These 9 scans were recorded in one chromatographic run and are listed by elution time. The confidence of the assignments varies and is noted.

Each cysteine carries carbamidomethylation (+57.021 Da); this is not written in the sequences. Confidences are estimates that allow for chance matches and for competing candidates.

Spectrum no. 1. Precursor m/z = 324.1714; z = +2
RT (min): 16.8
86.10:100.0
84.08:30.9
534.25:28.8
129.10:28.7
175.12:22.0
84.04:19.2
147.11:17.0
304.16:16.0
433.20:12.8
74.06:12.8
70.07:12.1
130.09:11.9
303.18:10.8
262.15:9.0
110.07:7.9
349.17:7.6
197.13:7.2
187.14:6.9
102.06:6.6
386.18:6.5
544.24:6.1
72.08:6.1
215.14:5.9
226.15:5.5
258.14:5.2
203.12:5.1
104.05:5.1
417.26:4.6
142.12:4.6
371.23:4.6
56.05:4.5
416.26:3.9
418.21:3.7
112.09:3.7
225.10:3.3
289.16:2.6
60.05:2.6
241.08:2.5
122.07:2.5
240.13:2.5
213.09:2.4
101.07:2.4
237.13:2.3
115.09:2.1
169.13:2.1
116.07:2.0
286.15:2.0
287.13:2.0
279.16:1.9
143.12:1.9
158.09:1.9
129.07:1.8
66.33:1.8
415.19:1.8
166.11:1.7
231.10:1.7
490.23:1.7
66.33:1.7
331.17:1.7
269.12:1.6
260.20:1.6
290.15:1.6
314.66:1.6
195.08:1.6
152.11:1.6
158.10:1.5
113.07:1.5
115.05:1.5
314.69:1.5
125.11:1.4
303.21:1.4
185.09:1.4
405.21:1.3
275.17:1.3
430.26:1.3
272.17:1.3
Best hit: unidentified

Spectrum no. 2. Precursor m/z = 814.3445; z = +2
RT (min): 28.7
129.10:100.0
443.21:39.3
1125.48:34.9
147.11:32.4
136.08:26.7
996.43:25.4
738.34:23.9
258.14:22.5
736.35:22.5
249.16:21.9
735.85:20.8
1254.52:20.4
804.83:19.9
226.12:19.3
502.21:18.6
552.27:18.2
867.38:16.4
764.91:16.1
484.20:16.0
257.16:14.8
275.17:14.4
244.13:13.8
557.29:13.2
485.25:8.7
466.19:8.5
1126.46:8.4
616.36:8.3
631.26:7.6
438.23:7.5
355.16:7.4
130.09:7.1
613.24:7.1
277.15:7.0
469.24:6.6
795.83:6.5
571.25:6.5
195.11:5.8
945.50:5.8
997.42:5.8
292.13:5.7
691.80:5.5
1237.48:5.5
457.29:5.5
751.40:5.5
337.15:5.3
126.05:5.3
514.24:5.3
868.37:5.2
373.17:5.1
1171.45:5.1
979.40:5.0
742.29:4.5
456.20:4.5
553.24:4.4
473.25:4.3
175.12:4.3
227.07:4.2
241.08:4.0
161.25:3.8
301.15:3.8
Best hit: none found

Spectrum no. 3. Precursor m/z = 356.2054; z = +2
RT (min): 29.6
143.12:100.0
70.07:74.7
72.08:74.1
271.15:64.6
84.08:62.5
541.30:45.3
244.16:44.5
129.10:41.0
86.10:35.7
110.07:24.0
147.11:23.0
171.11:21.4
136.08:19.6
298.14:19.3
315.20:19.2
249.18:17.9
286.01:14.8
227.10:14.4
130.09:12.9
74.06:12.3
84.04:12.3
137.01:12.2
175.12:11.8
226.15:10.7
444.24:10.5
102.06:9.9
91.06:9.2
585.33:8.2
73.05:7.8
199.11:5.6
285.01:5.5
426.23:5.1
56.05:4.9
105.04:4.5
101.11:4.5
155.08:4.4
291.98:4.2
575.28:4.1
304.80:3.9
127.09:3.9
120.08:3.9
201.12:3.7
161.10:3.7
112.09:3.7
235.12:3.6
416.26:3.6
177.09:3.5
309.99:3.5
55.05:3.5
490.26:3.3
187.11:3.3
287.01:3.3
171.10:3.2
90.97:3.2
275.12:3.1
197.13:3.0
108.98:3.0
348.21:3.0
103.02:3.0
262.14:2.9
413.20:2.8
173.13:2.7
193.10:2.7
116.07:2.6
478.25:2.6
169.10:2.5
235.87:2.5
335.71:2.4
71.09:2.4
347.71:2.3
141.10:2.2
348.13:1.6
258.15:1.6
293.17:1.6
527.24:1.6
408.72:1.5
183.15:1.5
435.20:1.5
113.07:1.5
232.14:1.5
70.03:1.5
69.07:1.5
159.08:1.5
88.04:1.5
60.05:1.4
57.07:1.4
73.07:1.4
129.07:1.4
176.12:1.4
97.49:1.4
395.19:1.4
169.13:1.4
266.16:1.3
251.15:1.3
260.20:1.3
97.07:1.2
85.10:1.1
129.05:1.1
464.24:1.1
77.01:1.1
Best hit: AVPEAPK (prob. 0.70)
Fragment assignments: 70.07 is imm(P); 72.08 is imm(V); 84.04 is imm(E-H2O); 84.08 is imm(K-NH3); 101.11 is imm(K); 102.06 is imm(E); 129.10 is y1-H2O; 130.09 is y1-NH3; 141.10 is internal AP-CO; 143.12 is a2; 147.11 is y1; 169.10 is internal AP; 169.13 is internal VP-CO; 171.11 is b2; 197.13 is internal VP; 199.11 is internal PE-CO; 226.15 is y2-H2O; 227.10 is internal PE; 244.16 is y2; 262.14 is y5-H2O++; 271.15 is y5++; 298.14 is internal PEA; 315.20 is y3; 395.19 is internal PEAP; 426.23 is y4-H2O; 444.24 is y4; 541.30 is y5

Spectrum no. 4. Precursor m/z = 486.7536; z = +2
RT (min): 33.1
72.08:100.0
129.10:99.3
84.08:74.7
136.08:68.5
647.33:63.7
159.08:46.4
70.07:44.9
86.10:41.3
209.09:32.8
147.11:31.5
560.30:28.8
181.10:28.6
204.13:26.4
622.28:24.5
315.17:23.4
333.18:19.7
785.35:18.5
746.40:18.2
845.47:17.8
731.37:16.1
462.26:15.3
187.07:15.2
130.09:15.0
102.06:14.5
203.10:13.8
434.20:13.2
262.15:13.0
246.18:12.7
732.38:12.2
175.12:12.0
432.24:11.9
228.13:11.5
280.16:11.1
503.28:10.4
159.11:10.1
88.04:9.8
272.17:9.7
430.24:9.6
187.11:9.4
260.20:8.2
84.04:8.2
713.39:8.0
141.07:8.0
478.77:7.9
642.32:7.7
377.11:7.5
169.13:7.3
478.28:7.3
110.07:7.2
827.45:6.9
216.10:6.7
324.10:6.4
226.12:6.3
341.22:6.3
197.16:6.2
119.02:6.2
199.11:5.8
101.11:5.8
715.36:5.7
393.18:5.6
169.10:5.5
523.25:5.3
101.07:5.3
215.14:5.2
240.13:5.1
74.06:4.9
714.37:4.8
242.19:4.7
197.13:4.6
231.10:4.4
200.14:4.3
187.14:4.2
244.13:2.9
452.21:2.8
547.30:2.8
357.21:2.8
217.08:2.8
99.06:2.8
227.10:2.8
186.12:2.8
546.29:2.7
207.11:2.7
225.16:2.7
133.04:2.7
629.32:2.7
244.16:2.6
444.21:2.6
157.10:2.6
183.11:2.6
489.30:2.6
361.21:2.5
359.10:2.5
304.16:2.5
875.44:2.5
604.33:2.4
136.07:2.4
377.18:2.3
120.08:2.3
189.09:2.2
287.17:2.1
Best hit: EPVSGAVEGK (prob. 0.99)
Theoretical neutral mass: 971.4924 Da | Mass error: +0.3 ppm | Cleavages seen: 8 of 9 | Order not shown by the fragments: E1-P2
Fragment assignments: 70.07 is imm(P); 72.08 is imm(V); 84.04 is imm(E-H2O); 84.08 is imm(K-NH3); 101.11 is imm(K); 102.06 is a1; 129.10 is y1-H2O; 130.09 is y1-NH3; 147.11 is y1; 186.12 is y2-H2O; 187.11 is y2-NH3; 199.11 is a2; 204.13 is y2; 209.09 is b2-H2O; 216.10 is internal SGA; 226.12 is internal VSG-H2O; 227.10 is b2; 228.13 is internal GAV; 244.13 is internal VSG; 315.17 is y3-H2O; 333.18 is y3; 432.24 is y4; 452.21 is b5-H2O; 503.28 is y5; 523.25 is b6-H2O; 560.30 is y6; 629.32 is y7-H2O; 647.33 is y7; 746.40 is y8
Probably co-isolated: KLQDKVDK, 2+, precursor 487.29. Ions: 242.19 is b2; 361.21 is y3; 489.30 is y4; 604.33 is y5; 732.38 is y6; 845.47 is y7

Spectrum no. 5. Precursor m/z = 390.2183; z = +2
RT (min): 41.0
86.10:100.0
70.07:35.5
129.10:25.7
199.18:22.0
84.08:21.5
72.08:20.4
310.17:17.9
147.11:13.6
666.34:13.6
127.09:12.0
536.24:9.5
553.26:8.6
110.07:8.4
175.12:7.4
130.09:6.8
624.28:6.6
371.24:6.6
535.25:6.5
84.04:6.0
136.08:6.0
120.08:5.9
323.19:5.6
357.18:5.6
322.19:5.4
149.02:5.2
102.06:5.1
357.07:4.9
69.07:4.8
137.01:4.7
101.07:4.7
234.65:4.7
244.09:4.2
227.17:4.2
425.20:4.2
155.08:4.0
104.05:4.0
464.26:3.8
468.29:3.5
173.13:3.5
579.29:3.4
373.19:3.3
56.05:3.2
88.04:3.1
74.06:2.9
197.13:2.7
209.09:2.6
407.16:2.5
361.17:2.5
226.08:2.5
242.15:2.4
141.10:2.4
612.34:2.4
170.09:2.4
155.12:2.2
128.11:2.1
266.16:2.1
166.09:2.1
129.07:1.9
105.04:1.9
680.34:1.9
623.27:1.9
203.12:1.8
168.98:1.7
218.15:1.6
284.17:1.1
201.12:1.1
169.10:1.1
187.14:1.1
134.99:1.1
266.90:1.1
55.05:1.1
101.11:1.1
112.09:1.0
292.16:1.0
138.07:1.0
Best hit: no reliable match

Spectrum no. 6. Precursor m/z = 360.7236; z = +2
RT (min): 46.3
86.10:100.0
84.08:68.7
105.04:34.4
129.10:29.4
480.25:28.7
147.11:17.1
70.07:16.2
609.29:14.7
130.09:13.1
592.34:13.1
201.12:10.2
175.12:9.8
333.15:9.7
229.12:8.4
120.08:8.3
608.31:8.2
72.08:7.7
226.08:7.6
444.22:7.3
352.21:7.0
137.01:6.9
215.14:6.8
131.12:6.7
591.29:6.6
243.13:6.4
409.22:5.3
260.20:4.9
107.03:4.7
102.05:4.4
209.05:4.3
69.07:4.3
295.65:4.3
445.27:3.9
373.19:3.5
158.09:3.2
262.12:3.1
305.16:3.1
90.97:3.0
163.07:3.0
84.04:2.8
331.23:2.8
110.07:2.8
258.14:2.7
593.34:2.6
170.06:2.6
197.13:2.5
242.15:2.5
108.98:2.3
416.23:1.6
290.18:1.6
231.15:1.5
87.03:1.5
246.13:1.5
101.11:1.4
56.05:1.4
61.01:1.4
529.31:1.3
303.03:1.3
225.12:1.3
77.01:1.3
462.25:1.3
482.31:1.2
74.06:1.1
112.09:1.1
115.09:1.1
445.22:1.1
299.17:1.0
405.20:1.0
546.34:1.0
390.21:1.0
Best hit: no reliable match

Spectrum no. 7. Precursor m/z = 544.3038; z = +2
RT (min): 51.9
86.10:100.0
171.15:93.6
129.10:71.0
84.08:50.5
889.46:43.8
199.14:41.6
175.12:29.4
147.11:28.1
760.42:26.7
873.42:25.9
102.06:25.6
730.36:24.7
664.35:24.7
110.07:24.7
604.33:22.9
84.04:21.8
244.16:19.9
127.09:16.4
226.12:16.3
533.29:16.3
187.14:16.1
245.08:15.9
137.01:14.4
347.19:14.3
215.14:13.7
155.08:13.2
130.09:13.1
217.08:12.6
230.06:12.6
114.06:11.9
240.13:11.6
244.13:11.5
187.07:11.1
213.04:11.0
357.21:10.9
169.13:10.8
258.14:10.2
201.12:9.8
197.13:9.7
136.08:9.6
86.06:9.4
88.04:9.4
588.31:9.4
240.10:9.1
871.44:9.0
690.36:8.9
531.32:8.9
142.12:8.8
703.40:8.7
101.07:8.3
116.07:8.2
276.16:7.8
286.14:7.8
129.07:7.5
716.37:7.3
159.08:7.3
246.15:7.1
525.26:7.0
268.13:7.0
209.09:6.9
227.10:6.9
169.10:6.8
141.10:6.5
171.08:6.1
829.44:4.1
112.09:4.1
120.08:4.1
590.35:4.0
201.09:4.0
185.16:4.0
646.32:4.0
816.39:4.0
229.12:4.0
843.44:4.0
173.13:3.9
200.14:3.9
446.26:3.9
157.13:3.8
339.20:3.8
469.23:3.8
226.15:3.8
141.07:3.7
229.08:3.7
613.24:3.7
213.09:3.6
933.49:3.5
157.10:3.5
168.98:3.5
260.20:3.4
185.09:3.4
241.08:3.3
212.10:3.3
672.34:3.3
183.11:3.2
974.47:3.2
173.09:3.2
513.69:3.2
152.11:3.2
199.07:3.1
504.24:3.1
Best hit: VVEGVAARMR (prob. 0.65)
Fragment assignments: 84.04 is imm(E-H2O); 102.06 is imm(E); 112.09 is imm(R-NH3); 171.15 is a2; 175.12 is y1; 199.14 is b2; 533.29 is y4; 604.33 is y5; 703.40 is y6; 760.42 is y7; 871.44 is y8-H2O; 889.46 is y8

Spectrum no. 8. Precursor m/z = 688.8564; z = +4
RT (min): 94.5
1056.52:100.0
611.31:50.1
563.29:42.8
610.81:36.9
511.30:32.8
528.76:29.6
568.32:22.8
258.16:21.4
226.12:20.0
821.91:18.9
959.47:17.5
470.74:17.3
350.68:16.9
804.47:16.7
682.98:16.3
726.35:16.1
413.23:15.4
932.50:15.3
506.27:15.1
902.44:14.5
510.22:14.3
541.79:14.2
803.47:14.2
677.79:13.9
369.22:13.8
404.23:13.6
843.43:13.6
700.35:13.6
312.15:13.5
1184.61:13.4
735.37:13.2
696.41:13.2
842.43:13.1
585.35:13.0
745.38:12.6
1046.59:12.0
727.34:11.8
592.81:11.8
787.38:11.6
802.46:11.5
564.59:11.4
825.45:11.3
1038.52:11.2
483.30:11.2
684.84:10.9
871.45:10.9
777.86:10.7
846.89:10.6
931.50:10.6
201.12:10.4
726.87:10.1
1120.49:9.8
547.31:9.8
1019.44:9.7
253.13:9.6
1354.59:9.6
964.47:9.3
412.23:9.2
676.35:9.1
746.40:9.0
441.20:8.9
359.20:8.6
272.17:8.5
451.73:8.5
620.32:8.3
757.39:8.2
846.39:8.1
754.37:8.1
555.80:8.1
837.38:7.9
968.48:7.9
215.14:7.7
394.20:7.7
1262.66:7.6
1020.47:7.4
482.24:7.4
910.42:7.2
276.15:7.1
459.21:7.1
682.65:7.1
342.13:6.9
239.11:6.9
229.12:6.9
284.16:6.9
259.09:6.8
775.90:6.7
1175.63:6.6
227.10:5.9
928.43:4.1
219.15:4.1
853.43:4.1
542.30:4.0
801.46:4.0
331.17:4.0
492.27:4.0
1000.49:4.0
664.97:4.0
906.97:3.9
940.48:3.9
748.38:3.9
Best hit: RTPGVGKEDAVEETVKPGPEEGTLEK (prob. 0.99)
Theoretical neutral mass: 2751.3927 Da | Mass error: +1.4 ppm | Cleavages seen: 19 of 25 | Order not shown by the fragments: R1-T2, P3-G4, P19-E20, G22-L24, E25-K26
Fragment assignments: 201.12 is internal TV; 215.14 is internal TL; 227.10 is internal PE; 229.12 is internal VE; 258.16 is b2; 259.09 is internal EE; 276.15 is y2; 394.20 is y7-H2O++; 404.23 is b8-H2O++; 412.23 is b4; 413.23 is b8++; 451.73 is y8++; 459.21 is internal VEET; 470.74 is b9++; 483.30 is a5; 506.27 is b10++; 511.30 is b5; 528.76 is y10++; 547.31 is y5; 555.80 is b11++; 568.32 is b6; 592.81 is y11++; 611.31 is b12-H2O++; 620.32 is b12++; 676.35 is y6; 684.84 is b13++; 696.41 is b7; 726.35 is b14-H2O++; 735.37 is b14++; 748.38 is y14-H2O++; 757.39 is y14++; 775.90 is b15-H2O++; 787.38 is y7-H2O; 821.91 is y15++; 825.45 is b8; 871.45 is y16++; 902.44 is y8; 906.97 is y17++; 940.48 is b9; 959.47 is y9; 964.47 is y18++; 1038.52 is y10-H2O; 1056.52 is y10; 1184.61 is y11

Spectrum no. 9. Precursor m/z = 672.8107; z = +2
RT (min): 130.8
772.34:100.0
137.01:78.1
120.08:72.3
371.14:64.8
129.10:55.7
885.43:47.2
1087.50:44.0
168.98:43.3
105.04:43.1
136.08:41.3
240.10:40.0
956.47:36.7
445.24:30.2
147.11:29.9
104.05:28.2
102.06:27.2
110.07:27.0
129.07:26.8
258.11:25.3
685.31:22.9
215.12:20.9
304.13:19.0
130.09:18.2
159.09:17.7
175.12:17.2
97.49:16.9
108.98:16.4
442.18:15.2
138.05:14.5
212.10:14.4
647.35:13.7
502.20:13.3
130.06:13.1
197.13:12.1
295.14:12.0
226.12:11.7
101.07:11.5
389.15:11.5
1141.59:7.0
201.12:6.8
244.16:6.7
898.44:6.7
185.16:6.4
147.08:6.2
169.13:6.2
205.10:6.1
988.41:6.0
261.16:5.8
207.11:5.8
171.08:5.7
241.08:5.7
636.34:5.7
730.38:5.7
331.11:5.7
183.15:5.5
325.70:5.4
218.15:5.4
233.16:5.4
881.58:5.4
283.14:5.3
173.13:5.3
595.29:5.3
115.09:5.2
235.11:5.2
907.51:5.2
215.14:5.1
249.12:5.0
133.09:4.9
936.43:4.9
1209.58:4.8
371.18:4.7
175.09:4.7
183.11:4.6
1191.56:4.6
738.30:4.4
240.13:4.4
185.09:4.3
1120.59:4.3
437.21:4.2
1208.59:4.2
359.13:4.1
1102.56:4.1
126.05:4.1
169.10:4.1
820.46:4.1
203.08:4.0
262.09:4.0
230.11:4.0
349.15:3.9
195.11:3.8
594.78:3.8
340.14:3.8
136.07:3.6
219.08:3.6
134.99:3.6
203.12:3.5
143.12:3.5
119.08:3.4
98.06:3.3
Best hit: unknown

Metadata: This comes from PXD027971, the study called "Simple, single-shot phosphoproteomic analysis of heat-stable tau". The study's record names Macaca mulatta and Rattus norvegicus. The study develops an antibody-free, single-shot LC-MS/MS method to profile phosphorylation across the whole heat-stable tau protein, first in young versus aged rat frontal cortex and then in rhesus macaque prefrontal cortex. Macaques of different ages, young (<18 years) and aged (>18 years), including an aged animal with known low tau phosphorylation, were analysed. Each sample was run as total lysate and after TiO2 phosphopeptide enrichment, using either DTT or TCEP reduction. The protease here was trypsin. Data acquired on Q Exactive.